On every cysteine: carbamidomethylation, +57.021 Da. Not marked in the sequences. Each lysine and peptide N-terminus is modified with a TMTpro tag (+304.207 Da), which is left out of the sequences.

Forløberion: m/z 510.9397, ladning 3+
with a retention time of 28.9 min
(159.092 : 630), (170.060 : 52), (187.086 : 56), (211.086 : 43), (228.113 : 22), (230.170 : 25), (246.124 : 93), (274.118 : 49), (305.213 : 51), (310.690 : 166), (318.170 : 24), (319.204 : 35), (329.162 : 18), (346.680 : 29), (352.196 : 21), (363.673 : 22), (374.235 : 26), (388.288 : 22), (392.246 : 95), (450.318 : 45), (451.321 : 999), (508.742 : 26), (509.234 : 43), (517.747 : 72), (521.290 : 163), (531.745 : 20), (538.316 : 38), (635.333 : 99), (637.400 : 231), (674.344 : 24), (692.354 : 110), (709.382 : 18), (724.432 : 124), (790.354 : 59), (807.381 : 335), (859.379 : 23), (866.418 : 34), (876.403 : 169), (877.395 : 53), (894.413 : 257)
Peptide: SENGDSWK [secure, 99%]
Mass error: +0.1 ppm | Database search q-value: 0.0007 | Precursor neutral mass: 1529.797 Da
Peak annotations: 451.321 y(1) | 637.400 y(2) | 319.204 y(2) 2+ | 724.432 y(3) | 392.246 b(1) | 521.290 b(2) | 635.333 b(3) | 692.354 b(4) | 807.381 b(5) | 894.413 b(6) | 310.690 y(2)-NH3 2+ | 674.344 b(4)-H2O | 790.354 b(5)-NH3 | 876.403 b(6)-H2O | 877.395 b(6)-NH3 | 866.418 a(6) | 246.124 int. SW-CO | 274.118 int. SW | 159.092 imm(W) | 305.213 whole tag

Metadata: This one is from Mus musculus. The sample: extract: streptavidin-enriched biotinylated proteins; fraction: fraction 4. The protein sample was treated with trypsin for digestion. For these spectra the fragmentation method was HCD.